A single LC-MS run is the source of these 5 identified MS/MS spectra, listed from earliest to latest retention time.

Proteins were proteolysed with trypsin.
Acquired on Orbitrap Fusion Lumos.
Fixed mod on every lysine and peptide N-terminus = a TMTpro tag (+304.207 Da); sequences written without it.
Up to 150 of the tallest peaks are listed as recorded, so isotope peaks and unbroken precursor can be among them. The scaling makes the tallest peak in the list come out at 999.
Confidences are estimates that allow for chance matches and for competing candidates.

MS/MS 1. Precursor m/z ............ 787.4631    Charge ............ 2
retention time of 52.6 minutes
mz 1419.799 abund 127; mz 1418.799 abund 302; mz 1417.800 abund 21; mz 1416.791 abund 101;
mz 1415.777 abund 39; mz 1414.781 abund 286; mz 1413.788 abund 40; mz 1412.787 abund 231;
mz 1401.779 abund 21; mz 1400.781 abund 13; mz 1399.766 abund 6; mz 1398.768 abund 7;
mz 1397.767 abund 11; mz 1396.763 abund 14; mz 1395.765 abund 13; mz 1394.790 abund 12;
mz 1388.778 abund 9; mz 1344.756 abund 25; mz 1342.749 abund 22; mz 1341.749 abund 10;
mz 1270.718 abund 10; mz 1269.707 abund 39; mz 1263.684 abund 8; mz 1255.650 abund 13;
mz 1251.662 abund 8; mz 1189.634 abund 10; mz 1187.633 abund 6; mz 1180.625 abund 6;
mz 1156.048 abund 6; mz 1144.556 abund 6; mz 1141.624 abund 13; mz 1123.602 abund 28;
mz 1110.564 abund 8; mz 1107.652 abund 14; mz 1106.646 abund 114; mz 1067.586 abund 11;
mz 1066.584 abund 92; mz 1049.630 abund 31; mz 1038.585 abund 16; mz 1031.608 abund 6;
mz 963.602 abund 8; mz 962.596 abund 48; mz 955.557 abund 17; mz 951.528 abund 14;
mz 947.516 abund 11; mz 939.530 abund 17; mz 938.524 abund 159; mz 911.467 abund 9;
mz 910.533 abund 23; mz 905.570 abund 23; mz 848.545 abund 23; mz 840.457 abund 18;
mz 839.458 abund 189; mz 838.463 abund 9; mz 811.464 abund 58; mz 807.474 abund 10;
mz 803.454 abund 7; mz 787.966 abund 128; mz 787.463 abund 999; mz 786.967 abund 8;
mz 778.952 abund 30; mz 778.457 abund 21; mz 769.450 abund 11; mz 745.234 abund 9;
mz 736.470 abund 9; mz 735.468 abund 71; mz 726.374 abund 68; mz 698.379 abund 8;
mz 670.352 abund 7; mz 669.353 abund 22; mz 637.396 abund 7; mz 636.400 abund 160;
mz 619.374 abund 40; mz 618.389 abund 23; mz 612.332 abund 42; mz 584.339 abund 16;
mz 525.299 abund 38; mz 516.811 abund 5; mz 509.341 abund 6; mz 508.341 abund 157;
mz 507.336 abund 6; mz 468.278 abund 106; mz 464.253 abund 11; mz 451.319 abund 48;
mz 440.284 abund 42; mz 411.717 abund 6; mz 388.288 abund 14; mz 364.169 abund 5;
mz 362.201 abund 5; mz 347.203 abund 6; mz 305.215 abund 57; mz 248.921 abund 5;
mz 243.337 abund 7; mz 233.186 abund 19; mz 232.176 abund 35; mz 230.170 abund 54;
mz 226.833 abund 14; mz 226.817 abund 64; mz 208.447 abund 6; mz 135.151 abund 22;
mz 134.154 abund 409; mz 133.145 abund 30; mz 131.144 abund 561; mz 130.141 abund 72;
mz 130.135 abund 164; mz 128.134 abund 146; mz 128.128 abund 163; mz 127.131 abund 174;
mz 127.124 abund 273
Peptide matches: {"YGSGGLVQGK": "99%"}
Mods: only the fixed ones
Identified fragments: [(127.12, "reporter"), (127.13, "reporter"), (128.13, "reporter"), (128.13, "reporter"), (130.14, "reporter"), (130.14, "reporter"), (131.14, "reporter"), (133.15, "reporter"), (134.15, "reporter"), (135.15, "reporter"), (305.22, "tag ion"), (440.28, "a1+"), (451.32, "y1+"), (468.28, "b1+"), (508.34, "y2+"), (509.34, "y2+ isotope"), (525.30, "b2+"), (584.34, "a3+"), (612.33, "b3+"), (618.39, "y3-H2O+"), (619.37, "y3-NH3+"), (636.40, "y3+"), (669.35, "b4+"), (670.35, "b4+ isotope"), (698.38, "a5+"), (726.37, "b5+"), (735.47, "y4+"), (736.47, "y4+ isotope"), (778.46, "precursor-H2O++"), (778.95, "precursor-NH3++"), (787.46, "precursor++"), (787.97, "precursor++ isotope"), (811.46, "a6+"), (839.46, "b6+"), (840.46, "b6+ isotope"), (848.55, "y5+"), (905.57, "y6+"), (910.53, "a7+"), (938.52, "b7+"), (939.53, "b7+ isotope"), (962.60, "y7+"), (963.60, "y7+ isotope"), (1031.61, "y8-H2O+"), (1038.59, "a8+"), (1049.63, "y8+"), (1066.58, "b8+"), (1067.59, "b8+ isotope"), (1106.65, "y9+"), (1107.65, "y9+ isotope"), (1123.60, "b9+")]

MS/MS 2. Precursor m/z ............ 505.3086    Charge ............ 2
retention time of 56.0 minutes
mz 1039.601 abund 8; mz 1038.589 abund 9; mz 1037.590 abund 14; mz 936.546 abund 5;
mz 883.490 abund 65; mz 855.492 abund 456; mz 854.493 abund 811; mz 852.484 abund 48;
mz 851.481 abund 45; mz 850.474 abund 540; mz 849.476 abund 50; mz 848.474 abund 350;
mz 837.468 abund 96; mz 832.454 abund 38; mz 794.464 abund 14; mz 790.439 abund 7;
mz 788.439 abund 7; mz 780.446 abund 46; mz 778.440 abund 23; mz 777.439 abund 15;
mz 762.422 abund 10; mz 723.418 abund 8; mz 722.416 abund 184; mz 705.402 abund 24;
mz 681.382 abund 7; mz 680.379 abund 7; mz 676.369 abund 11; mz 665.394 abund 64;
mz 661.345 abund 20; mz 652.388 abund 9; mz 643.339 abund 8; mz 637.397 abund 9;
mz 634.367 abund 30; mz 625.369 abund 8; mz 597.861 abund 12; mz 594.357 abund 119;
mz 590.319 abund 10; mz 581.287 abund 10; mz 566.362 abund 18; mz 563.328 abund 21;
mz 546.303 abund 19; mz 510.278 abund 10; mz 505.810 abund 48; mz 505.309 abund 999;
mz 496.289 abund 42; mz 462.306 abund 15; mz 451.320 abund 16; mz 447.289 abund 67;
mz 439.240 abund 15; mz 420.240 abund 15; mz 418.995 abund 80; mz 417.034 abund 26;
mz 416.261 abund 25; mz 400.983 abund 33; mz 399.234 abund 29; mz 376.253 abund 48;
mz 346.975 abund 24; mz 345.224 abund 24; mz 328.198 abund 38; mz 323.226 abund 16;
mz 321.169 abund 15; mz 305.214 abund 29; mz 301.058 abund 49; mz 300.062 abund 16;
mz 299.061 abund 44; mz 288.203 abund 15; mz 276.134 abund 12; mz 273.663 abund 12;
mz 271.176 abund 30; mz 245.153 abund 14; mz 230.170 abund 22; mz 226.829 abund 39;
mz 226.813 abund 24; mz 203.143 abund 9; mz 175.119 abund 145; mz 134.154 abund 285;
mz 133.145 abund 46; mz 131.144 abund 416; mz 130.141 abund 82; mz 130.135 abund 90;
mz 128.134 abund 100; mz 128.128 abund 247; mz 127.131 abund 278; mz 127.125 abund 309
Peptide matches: {"AAFAGLR": "99%"}
Mods: only the fixed ones
Identified fragments: [(127.13, "reporter"), (127.13, "reporter"), (128.13, "reporter"), (128.13, "reporter"), (130.14, "reporter"), (130.14, "reporter"), (131.14, "reporter"), (133.15, "reporter"), (134.15, "reporter"), (175.12, "y1+"), (271.18, "y2-NH3+"), (276.13, "internal FAG"), (288.20, "y2+"), (305.21, "tag ion"), (328.20, "y3-NH3+"), (345.22, "y3+"), (376.25, "b1+"), (399.23, "y4-NH3+"), (416.26, "y4+"), (447.29, "b2+"), (505.31, "precursor++"), (505.81, "precursor++ isotope"), (546.30, "y5-NH3+"), (563.33, "y5+"), (566.36, "a3+"), (594.36, "b3+"), (634.37, "y6+"), (637.40, "a4+"), (665.39, "b4+"), (722.42, "b5+"), (723.42, "b5+ isotope")]

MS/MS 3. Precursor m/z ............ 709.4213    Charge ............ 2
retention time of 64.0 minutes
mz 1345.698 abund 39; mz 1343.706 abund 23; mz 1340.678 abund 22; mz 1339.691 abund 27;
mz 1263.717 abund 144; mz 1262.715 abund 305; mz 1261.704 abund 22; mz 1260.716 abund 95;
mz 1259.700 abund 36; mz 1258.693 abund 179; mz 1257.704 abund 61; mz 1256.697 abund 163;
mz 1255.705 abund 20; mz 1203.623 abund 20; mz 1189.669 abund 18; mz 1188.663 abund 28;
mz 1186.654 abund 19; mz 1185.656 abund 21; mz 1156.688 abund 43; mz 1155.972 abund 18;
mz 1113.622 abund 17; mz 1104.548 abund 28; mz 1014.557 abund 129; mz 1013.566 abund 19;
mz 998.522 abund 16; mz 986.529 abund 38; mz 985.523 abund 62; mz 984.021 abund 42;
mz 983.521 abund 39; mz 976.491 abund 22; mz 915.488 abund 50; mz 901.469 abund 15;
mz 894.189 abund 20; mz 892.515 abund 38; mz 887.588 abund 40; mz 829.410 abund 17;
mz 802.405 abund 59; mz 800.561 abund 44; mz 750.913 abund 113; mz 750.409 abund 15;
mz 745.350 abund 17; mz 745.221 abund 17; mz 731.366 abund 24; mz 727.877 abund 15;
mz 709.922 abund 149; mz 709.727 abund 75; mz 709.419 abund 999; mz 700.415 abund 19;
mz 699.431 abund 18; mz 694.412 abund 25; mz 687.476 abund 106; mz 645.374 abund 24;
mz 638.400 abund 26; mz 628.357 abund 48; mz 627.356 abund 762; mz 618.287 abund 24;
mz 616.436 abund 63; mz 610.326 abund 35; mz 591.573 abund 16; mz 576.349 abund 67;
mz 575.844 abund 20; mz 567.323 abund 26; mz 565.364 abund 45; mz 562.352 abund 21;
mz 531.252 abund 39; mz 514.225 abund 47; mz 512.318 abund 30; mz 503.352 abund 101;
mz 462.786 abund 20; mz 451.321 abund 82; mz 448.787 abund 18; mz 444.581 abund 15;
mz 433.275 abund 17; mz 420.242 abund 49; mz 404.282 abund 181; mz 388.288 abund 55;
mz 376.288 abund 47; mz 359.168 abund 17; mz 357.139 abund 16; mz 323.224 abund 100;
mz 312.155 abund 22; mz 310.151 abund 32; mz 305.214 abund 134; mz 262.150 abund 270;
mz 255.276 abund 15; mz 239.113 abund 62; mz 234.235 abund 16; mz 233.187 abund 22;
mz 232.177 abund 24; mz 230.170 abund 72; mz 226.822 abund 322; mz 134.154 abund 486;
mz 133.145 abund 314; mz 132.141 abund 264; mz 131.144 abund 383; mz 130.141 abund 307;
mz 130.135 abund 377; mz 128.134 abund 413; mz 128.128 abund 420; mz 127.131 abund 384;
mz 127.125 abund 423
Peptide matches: {"VVIAISPGDSR": "99%"}
Mods: only the fixed ones
Identified fragments: [(127.13, "reporter"), (127.13, "reporter"), (128.13, "reporter"), (128.13, "reporter"), (130.14, "reporter"), (130.14, "reporter"), (131.14, "reporter"), (132.14, "reporter"), (133.15, "reporter"), (134.15, "reporter"), (262.15, "y2+"), (305.21, "tag ion"), (357.14, "internal SPGD"), (359.17, "y3-H2O+"), (376.29, "a1+"), (404.28, "b1+"), (503.35, "b2+"), (514.23, "y5-NH3+"), (531.25, "y5+"), (616.44, "b3+"), (618.29, "y6+"), (687.48, "b4+"), (700.42, "precursor-H2O++"), (709.42, "precursor++"), (709.92, "precursor++ isotope"), (731.37, "y7+"), (800.56, "b5+"), (802.41, "y8+"), (887.59, "b6+"), (915.49, "y9+"), (1014.56, "y10+"), (1156.69, "b9+")]

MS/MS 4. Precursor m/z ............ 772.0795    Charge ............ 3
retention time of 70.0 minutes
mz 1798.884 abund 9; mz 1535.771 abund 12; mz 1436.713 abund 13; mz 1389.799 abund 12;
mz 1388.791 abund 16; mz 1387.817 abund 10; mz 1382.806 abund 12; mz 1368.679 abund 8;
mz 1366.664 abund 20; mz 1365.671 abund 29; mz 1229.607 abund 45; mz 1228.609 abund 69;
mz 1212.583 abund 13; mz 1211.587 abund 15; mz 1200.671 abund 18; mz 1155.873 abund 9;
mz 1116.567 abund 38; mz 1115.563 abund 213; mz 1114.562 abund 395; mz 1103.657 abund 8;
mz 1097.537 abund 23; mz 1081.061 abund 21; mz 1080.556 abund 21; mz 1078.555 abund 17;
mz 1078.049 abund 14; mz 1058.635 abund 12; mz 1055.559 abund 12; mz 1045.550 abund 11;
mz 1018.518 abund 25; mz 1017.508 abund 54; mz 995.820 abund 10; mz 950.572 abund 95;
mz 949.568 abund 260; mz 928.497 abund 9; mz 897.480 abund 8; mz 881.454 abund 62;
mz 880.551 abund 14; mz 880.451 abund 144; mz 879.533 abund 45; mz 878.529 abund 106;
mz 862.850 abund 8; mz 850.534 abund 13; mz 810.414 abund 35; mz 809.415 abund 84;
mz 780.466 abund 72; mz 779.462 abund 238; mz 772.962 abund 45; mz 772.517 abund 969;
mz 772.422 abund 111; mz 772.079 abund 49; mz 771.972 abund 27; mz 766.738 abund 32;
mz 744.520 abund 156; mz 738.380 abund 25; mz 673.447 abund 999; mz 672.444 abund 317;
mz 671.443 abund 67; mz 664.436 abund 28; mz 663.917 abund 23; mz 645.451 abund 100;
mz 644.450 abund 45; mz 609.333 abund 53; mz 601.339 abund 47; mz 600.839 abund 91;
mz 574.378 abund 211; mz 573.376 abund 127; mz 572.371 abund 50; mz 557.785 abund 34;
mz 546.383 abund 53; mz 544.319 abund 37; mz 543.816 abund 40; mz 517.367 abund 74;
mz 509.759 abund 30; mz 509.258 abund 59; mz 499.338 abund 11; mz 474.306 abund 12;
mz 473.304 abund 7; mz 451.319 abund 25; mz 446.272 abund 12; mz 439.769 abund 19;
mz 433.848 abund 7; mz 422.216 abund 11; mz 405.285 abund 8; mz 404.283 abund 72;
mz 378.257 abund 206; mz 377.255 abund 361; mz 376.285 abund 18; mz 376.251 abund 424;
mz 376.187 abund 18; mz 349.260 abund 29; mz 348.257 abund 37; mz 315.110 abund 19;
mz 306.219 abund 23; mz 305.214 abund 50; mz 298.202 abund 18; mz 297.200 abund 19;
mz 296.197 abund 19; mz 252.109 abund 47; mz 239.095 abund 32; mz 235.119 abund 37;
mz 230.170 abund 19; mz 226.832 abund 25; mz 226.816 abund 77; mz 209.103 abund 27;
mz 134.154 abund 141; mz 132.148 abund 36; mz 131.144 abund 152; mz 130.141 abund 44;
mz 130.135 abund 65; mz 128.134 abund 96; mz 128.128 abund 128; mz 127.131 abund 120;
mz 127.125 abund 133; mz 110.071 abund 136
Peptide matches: {"VIFDVAHNPHAAEYLTGR": "99%"}
Mods: only the fixed ones
Identified fragments: [(110.07, "immonium H"), (127.13, "reporter"), (127.13, "reporter"), (128.13, "reporter"), (128.13, "reporter"), (130.14, "reporter"), (130.14, "reporter"), (131.14, "reporter"), (132.15, "reporter"), (134.15, "reporter"), (305.21, "tag ion"), (306.22, "tag ion isotope"), (376.19, "internal IFD"), (376.29, "a1+"), (404.28, "b1+"), (405.29, "b1+ isotope"), (422.22, "internal VAHN"), (446.27, "y4+"), (509.26, "y9++"), (509.76, "y9++ isotope"), (517.37, "b2+"), (543.82, "b7++"), (544.32, "b7++ isotope"), (557.79, "y10++"), (600.84, "b8++"), (601.34, "b8++ isotope"), (609.33, "y5+"), (664.44, "b3+"), (738.38, "y6+"), (772.08, "precursor+++"), (779.46, "b4+"), (780.47, "b4+ isotope"), (809.42, "y7+"), (810.41, "y7+ isotope"), (850.53, "a5+"), (878.53, "b5+"), (879.53, "b5+ isotope"), (880.45, "y8+"), (881.45, "y8+ isotope"), (949.57, "b6+"), (950.57, "b6+ isotope"), (1017.51, "y9+"), (1018.52, "y9+ isotope"), (1097.54, "y10-NH3+"), (1114.56, "y10+"), (1115.56, "y10+ isotope"), (1116.57, "y10+ 2nd isotope"), (1200.67, "b8+"), (1211.59, "y11-NH3+"), (1212.58, "y11-NH3+ isotope"), (1228.61, "y11+"), (1229.61, "y11+ isotope"), (1365.67, "y12+"), (1366.66, "y12+ isotope"), (1436.71, "y13+"), (1535.77, "y14+")]

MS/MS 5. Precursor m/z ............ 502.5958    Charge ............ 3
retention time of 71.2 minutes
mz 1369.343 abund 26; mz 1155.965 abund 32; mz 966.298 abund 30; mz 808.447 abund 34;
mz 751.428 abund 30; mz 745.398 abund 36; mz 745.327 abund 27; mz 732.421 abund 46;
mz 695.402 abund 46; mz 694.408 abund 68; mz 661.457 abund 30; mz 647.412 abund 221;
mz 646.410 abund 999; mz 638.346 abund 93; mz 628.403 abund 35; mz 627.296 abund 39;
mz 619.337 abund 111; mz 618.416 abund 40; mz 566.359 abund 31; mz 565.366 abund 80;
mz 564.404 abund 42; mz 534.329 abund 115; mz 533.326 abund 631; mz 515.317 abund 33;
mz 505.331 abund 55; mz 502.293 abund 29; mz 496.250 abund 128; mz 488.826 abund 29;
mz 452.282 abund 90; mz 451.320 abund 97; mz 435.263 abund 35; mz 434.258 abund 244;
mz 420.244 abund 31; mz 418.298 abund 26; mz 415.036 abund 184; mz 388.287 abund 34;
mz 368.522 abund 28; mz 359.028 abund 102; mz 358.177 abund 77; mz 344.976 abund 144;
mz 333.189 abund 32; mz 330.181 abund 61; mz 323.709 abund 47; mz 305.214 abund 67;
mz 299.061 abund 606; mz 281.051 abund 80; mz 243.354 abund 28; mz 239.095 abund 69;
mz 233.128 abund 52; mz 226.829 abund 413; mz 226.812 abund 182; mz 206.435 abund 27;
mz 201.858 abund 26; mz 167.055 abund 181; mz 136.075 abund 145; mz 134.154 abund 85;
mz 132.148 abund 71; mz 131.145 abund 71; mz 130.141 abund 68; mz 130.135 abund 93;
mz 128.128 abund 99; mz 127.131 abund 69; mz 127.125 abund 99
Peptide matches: {"FLENAMYASR": "90%"}
Mods: only the fixed ones
Identified fragments: [(127.13, "reporter"), (127.13, "reporter"), (128.13, "reporter"), (130.14, "reporter"), (130.14, "reporter"), (131.15, "reporter"), (132.15, "reporter"), (134.15, "reporter"), (136.08, "immonium Y"), (305.21, "tag ion"), (333.19, "y3+"), (452.28, "b1+"), (496.25, "y4+"), (565.37, "b2+"), (627.30, "y5+"), (694.41, "b3+"), (808.45, "b4+")]